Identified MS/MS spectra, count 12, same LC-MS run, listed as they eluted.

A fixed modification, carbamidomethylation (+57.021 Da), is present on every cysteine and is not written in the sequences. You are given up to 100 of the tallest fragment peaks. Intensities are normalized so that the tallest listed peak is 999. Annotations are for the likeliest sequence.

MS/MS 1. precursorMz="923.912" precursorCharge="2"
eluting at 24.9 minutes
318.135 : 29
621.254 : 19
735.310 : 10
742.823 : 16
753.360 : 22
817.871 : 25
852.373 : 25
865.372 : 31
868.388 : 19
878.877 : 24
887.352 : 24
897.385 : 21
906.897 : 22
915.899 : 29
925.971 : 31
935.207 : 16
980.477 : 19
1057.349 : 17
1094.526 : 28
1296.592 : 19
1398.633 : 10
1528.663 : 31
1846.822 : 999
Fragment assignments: 621.254 is b6-NH3; 742.823 is y13++; 753.360 is y6; 980.477 is y8; 1094.526 is y9; 1296.592 is y11; 1528.663 is b13; 1846.822 is parent
Putative peptide: TNFSTSDNINYRDGDK
Confidence: 90%
PTMs: none
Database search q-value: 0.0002
Protein match: GldJ (gldJ, Q8KRM8)

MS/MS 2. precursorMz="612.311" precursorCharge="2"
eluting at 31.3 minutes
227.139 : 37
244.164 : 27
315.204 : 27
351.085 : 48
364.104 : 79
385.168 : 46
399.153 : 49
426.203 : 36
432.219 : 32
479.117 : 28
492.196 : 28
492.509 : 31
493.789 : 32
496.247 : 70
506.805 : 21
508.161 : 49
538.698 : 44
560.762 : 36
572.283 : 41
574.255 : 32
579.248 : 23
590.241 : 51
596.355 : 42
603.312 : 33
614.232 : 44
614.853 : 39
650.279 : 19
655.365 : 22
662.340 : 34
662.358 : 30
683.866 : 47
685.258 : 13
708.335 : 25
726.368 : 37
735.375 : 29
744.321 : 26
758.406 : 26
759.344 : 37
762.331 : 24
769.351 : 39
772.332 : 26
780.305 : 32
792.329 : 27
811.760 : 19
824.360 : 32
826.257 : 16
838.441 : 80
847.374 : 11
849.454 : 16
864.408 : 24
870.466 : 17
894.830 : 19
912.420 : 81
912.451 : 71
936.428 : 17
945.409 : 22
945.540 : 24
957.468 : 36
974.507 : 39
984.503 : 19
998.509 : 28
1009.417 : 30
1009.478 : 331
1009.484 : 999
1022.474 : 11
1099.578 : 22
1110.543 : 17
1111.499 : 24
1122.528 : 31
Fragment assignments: 496.247 is y9-H2O++; 603.312 is parent-H2O++; 726.368 is y6; 912.420 is y8; 1009.484 is y9; 1110.543 is y10
Putative peptide: LTPGETFETTK
Confidence: 90%
PTMs: none
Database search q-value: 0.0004
Protein match: Uncharacterized protein (Fjoh_2067, A5FI73)

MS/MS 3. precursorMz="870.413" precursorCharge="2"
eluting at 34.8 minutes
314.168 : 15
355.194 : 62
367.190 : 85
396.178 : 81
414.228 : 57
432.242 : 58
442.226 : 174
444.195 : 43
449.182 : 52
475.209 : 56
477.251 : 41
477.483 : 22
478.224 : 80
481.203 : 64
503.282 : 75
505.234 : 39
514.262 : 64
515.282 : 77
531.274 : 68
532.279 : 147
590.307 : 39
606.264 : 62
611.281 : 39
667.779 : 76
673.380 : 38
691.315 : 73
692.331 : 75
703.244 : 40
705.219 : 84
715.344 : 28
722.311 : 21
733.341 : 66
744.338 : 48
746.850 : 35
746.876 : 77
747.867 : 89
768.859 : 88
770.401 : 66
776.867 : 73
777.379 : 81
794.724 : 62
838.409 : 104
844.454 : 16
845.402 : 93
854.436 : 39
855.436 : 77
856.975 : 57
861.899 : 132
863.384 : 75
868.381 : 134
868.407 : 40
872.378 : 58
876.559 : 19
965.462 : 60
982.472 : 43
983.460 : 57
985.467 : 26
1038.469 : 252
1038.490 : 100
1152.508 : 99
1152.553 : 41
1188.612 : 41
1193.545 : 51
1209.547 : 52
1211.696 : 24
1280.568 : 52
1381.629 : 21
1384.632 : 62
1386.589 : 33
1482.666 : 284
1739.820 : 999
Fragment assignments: 442.226 is b5-H2O; 503.282 is a6; 531.274 is b6; 611.281 is y5; 691.315 is y13++; 722.311 is y6-NH3; 733.341 is y14-NH3++; 854.436 is b10-H2O; 855.436 is b10-NH3; 861.899 is parent-NH3++; 868.381 is y7; 983.460 is b11-H2O; 1038.490 is y9; 1152.508 is y10; 1209.547 is y11; 1280.568 is y12; 1381.629 is y13; 1384.632 is b15-H2O; 1482.666 is y14; 1739.820 is parent
Putative peptide: GSITTAGNGLEQDGTYR
Confidence: 99%
PTMs: none
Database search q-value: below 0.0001
Protein match: Hypothetical lipoprotein (Fjoh_4268, A5FBZ6)

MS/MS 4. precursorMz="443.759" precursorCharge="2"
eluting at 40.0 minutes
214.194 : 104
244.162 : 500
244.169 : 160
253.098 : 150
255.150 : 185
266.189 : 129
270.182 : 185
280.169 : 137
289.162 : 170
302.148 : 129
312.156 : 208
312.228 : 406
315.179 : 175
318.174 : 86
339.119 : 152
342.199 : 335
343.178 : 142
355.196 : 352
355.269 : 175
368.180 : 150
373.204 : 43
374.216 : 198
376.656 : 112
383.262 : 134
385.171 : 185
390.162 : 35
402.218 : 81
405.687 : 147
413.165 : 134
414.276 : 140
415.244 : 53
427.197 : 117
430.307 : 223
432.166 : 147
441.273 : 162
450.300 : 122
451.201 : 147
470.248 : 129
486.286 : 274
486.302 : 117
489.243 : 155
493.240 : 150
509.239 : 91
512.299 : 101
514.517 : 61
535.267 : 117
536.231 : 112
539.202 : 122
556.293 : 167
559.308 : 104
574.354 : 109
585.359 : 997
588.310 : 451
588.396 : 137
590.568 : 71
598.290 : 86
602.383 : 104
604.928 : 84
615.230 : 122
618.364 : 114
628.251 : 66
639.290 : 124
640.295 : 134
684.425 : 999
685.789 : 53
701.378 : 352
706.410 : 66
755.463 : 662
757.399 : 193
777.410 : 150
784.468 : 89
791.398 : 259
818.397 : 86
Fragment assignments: 244.162 is y2; 302.148 is b3; 342.199 is internal VLE; 355.196 is y3-H2O; 373.204 is y3; 383.262 is internal AVVL; 486.286 is y4; 585.359 is y5; 684.425 is y6; 755.463 is y7
Putative peptide: MAVVLEPK
Confidence: 99%
PTMs: none
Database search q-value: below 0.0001

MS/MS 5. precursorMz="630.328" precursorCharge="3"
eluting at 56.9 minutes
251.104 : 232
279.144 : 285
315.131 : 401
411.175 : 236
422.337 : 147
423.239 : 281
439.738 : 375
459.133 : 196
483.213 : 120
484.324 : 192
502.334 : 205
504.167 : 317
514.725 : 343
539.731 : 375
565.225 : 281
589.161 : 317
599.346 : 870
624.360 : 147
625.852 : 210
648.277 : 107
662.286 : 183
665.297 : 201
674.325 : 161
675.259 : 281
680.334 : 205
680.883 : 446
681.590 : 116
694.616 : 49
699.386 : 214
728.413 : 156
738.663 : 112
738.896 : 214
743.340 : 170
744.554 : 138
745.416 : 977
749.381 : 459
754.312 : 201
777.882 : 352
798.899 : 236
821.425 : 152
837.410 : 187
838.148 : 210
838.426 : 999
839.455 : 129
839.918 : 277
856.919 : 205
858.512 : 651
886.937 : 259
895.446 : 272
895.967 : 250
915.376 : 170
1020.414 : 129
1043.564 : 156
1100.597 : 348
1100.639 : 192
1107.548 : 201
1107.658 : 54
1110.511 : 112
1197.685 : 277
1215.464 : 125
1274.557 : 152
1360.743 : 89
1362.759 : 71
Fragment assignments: 315.131 is internal NAE; 484.324 is y4-H2O; 502.334 is y4; 599.346 is y10++; 675.259 is b6-NH3; 680.883 is y11++; 745.416 is y6; 838.426 is y14++; 858.512 is y7; 886.937 is y15-NH3++; 895.446 is y15++; 1100.639 is y9; 1197.685 is y10; 1360.743 is y11
Putative peptide: VNAEDYPEILDQNIKK
Confidence: 99%
PTMs: none
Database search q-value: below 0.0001
Protein match: histidine kinase (SAMN05444388_10556, A0A1M5NLP8)

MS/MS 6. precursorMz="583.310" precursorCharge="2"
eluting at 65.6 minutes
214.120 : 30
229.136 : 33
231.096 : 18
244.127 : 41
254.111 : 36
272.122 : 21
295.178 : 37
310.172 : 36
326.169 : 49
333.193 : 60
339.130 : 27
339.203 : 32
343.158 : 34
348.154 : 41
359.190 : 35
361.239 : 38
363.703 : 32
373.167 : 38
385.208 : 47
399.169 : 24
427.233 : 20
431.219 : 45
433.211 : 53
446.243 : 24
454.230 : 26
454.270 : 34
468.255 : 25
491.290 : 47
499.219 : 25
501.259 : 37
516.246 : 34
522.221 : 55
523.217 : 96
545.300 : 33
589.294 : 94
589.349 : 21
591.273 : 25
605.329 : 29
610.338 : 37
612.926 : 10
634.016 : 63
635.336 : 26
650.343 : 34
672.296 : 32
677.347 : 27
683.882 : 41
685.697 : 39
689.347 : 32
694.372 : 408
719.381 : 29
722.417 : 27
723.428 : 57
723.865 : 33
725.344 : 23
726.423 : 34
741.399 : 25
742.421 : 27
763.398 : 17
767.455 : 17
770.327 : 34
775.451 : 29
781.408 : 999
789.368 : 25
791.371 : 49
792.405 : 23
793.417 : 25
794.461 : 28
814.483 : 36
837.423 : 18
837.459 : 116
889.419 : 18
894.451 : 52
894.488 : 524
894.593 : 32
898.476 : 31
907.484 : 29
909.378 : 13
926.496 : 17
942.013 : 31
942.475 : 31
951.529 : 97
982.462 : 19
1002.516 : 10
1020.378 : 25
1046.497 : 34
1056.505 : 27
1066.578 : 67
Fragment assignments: 231.096 is internal ET; 244.127 is a3; 254.111 is b3-H2O; 272.122 is b3; 310.172 is y5-H2O++; 361.239 is y3; 385.208 is b4; 454.230 is b5-H2O; 677.347 is y6-NH3; 694.372 is y6; 763.398 is y7-H2O; 781.408 is y7; 894.488 is y8
Putative peptide: GDVLSGFETLK
Confidence: 90%
PTMs: none
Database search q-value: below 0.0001
Protein match: Adenylosuccinate synthetase (purA, A5FHR3)

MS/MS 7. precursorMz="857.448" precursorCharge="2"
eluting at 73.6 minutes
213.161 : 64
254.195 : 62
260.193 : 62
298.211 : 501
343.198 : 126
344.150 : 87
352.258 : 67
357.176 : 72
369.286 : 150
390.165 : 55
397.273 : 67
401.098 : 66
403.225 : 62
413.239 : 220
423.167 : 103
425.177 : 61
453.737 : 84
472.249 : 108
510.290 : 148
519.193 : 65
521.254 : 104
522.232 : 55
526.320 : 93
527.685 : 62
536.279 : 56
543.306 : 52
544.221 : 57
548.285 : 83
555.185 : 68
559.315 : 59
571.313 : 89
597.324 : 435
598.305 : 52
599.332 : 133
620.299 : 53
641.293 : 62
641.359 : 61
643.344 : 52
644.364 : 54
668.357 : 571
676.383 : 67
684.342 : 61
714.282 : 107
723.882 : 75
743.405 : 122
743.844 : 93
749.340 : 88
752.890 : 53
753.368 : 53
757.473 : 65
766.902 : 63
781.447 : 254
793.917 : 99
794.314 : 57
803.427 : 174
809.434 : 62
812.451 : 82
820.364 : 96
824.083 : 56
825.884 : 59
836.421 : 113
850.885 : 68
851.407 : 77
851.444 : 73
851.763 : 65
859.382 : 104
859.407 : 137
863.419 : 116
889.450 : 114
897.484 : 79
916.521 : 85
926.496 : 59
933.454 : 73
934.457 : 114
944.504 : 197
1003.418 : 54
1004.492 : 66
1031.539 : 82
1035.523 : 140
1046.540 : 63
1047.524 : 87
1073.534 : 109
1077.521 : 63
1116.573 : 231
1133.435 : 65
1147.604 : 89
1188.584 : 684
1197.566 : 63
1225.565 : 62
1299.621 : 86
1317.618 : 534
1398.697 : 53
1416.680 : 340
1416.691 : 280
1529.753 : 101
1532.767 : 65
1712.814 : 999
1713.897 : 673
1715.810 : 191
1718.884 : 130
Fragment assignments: 260.193 is y2; 298.211 is b3; 413.239 is internal AIVE; 510.290 is y4; 526.320 is b5; 597.324 is y5; 641.359 is b6; 668.357 is y6; 781.447 is y7; 926.496 is y8-H2O; 933.454 is b8; 944.504 is y8; 1046.540 is b9; 1073.534 is y9; 1188.584 is y10; 1299.621 is y11-H2O; 1317.618 is y11; 1398.697 is y12-H2O; 1416.691 is y12; 1529.753 is y13; 1713.897 is parent
Putative peptide: IAIVEDEYLASSYLK
Confidence: 99%
PTMs: none
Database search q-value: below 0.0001

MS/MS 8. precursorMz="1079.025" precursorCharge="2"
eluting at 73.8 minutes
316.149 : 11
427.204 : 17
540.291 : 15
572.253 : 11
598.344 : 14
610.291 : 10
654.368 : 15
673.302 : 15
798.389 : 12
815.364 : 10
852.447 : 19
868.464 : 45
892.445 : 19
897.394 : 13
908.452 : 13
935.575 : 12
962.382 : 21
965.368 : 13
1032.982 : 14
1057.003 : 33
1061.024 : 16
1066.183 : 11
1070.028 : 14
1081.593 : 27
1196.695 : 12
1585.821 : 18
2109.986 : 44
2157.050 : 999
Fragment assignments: 427.204 is y3; 540.291 is y4; 572.253 is b5; 598.344 is y10++; 673.302 is b6; 868.464 is y7; 962.382 is b8; 1070.028 is parent-H2O++; 1585.821 is y13; 2157.050 is parent
Putative peptide: IEDVDTCEITISQLLHDR
Confidence: 90%
PTMs: only the fixed ones
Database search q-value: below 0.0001

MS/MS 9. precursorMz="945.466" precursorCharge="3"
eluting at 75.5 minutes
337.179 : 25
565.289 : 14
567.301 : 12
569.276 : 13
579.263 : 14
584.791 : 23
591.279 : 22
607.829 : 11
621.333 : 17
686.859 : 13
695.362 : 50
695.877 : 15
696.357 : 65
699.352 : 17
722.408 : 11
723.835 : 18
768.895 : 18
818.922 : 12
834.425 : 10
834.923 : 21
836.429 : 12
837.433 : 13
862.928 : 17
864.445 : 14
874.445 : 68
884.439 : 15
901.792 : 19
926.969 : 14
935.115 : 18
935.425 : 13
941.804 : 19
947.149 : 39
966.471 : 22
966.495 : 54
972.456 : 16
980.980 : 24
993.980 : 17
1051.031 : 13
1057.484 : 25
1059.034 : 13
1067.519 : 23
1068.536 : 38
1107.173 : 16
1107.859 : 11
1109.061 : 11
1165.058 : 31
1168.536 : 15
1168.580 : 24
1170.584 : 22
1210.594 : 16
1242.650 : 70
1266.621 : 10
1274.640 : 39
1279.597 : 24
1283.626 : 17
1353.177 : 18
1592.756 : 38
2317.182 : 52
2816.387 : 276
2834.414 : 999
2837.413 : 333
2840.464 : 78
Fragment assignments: 584.791 is y10++; 686.859 is b13-NH3++; 695.362 is b13++; 722.408 is y6; 837.433 is y7; 874.445 is b8; 884.439 is b16++; 901.792 is y24+++; 966.471 is y8; 972.456 is y17-NH3++; 980.980 is y17++; 1059.034 is y18++; 1067.519 is y9; 1168.580 is y10; 1242.650 is b12; 1279.597 is b23-NH3++; 1592.756 is y13; 2317.182 is y20
Putative peptide: MGVETTVRPSLAFYNTTEDVDTFIK
Confidence: 90%
PTMs: none
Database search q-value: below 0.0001

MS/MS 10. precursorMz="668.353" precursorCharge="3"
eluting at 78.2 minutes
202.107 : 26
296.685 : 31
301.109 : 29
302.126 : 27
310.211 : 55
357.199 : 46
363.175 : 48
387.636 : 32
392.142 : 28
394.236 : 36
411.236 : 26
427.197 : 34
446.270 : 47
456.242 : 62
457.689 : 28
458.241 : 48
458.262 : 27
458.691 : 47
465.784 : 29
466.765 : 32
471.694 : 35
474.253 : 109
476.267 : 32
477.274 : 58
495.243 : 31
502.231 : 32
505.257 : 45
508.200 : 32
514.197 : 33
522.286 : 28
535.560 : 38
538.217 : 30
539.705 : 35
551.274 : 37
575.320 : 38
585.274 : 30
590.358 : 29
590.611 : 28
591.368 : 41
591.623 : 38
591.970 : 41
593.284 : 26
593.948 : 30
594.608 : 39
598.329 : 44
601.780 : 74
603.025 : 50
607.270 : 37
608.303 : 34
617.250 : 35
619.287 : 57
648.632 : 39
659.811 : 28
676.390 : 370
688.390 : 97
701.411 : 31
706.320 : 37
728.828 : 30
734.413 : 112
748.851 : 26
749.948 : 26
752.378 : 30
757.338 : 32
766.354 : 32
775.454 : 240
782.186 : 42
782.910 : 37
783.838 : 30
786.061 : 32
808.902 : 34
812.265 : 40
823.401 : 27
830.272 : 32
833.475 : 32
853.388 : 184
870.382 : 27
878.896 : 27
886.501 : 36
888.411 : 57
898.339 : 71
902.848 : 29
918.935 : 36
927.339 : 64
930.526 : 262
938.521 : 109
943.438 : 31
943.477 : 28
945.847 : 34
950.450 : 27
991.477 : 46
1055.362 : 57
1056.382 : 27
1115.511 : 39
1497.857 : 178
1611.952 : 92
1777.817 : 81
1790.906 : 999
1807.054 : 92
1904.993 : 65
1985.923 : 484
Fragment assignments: 310.211 is b3; 458.262 is y4-H2O; 476.267 is y4; 619.287 is internal PMKFD; 676.390 is y6; 706.320 is internal PMKFDS; 775.454 is y7; 938.521 is y8; 943.477 is y16-H2O++; 1790.906 is y15
Putative peptide: VLPMKFDSFYVSLLSEK
Confidence: 90%
PTMs: none
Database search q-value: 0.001

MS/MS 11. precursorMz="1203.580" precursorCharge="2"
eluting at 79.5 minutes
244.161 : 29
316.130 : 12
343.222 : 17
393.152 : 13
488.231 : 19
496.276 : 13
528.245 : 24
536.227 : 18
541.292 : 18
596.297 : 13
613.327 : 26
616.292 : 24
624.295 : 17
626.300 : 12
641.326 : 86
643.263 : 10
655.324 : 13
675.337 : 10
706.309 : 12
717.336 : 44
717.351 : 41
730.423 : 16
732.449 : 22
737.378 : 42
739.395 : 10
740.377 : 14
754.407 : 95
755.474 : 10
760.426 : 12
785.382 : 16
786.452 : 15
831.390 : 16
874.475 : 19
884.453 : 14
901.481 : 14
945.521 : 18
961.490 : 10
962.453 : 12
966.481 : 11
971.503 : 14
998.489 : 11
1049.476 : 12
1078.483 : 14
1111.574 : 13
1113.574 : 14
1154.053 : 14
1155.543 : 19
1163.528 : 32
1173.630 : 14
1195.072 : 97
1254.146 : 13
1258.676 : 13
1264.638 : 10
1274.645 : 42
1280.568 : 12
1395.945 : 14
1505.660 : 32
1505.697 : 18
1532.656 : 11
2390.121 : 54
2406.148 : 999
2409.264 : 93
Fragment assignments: 244.161 is y2; 488.231 is y4; 528.245 is b5; 613.327 is a6; 616.292 is y6; 624.295 is b6-NH3; 641.326 is b6; 717.336 is y7; 737.378 is b7-NH3; 754.407 is b7; 884.453 is b8-NH3; 901.481 is b8; 998.489 is b9-NH3; 1111.574 is b10-NH3; 1154.053 is y21++; 1163.528 is y11; 1195.072 is parent-NH3++; 1505.697 is y14; 2406.148 is parent
Putative peptide: VNEANLIFNIDSDLMTGADEPK
Confidence: 90%
PTMs: none
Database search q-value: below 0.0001
Protein match: DUF4270 domain-containing protein (SAMN05444388_10815, A0A1M5R535)

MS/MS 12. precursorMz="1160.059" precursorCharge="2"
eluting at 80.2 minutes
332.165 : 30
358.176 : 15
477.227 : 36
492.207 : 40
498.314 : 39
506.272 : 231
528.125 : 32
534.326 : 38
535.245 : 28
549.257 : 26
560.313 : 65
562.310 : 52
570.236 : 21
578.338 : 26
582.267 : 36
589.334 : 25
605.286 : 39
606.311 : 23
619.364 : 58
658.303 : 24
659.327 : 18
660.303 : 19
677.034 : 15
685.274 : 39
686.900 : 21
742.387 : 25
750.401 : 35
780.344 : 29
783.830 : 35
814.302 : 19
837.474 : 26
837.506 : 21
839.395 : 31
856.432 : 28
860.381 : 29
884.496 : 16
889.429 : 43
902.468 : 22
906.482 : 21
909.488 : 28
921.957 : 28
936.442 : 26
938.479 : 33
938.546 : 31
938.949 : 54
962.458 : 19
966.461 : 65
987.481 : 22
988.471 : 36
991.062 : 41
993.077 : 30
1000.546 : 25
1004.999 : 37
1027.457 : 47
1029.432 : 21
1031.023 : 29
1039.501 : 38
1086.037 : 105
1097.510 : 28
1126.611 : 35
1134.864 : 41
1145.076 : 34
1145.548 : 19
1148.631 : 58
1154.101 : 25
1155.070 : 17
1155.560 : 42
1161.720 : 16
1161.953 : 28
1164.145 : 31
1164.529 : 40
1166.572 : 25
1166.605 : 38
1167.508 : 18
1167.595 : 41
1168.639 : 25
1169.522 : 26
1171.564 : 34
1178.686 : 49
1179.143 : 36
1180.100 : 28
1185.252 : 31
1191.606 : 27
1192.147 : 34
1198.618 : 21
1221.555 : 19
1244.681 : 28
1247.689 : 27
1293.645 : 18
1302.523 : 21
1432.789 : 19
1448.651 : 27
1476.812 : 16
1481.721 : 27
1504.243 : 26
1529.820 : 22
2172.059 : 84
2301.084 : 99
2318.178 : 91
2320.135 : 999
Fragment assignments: 477.227 is b4; 506.272 is y4; 605.286 is b5; 619.364 is y5; 750.401 is y6; 839.395 is b7; 906.482 is y8; 921.957 is y17++; 1027.457 is b9; 1167.508 is b11-H2O; 2172.059 is y20-H2O
Putative peptide: EIFSQAYGMGTEVGVMLPFSR
Confidence: 90%
PTMs: none
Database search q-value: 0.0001
Protein match: Peptidase family M48 (SAMN05444388_115108, A0A1M5V2M0)

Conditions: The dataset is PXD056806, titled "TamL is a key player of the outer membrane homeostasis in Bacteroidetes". Source organism: Flavobacterium johnsoniae. Conditions of this sample: medium: CYE medium. Peptides were produced with trypsin as the protease. Measurements were performed with timsTOF Pro as the instrument.